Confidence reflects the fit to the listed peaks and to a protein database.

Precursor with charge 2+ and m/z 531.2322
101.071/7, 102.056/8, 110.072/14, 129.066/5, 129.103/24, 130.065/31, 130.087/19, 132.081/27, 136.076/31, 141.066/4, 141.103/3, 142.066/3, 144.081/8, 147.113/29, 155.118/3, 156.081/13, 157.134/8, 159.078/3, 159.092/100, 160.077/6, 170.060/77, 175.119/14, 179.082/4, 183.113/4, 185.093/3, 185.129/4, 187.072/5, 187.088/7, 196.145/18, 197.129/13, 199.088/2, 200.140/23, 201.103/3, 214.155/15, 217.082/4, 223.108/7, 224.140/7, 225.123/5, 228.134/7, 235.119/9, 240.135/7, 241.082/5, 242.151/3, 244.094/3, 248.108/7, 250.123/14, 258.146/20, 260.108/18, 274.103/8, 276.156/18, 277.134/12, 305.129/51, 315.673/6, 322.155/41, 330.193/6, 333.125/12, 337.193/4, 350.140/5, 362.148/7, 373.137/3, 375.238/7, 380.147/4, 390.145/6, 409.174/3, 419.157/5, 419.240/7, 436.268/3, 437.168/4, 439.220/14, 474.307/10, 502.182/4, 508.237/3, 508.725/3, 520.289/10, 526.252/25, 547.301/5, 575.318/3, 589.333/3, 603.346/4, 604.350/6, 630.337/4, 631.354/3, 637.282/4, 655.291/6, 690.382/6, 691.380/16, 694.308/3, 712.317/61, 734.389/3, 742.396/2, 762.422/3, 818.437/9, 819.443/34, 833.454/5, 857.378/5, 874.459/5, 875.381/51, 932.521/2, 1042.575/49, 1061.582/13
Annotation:
| m/z | ion |
|---|---|
| 102.056 | imm. E |
| 129.103 | y1-H2O |
| 130.087 | y1-NH3 |
| 136.076 | imm. Y |
| 147.113 | y1 |
| 159.092 | imm. W |
| 258.146 | y2-H2O |
| 274.103 | internal-GES |
| 276.156 | y2 |
| 322.155 | a2 |
| 380.147 | internal-ESY |
| 437.168 | internal-YGES |
| 439.220 | y3 |
| 508.237 | y4-H2O |
| 526.252 | y4 |
| 637.282 | y5-H2O |
| 655.291 | y5 |
| 694.308 | y6-H2O |
| 712.317 | y6 |
| 857.378 | y7-H2O |
| 875.381 | y7 |
Sequence: WYGESYEK
Probability: 99%
Molecular formula: C50H64N10O16; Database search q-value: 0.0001; Organism: Bacillus subtilis; Precursor neutral mass: 1060.450 Da; Residues whose order the peaks leave open: none

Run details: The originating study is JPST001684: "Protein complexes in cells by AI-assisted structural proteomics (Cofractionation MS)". The sample analysed here came from Bacillus subtilis subsp. subtilis str. 168. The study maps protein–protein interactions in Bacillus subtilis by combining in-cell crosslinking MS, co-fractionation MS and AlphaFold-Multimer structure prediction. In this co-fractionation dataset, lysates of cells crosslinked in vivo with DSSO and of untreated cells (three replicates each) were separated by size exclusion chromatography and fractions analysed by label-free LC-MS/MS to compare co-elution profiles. Sample conditions: strain: 168. Peptides were produced with trypsin as the protease. Mass spectrometer: Q Exactive.